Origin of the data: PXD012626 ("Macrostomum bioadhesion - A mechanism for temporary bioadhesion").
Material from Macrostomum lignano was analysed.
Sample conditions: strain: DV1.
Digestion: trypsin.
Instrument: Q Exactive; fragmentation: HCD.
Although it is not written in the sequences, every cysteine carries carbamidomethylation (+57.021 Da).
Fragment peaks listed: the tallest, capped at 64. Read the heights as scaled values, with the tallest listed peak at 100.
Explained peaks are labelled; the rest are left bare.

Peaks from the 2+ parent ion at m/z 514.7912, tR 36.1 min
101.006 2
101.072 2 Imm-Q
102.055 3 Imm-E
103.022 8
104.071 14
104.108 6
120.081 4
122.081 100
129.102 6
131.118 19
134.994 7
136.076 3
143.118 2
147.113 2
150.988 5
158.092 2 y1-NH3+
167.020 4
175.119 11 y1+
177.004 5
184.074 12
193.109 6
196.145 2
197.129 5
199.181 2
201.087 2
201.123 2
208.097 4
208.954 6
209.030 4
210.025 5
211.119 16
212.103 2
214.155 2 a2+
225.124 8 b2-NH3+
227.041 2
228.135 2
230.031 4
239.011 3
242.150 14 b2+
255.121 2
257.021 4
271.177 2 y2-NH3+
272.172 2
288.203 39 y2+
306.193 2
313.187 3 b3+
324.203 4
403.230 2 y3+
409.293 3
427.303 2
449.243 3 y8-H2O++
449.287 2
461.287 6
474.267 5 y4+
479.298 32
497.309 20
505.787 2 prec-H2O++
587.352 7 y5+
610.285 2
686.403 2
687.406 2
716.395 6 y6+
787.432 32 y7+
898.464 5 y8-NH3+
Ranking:
1) LQAEIADLR [99%]
PTMs: none | Matched intensity: 30% | Bond coverage: 7 of 8 | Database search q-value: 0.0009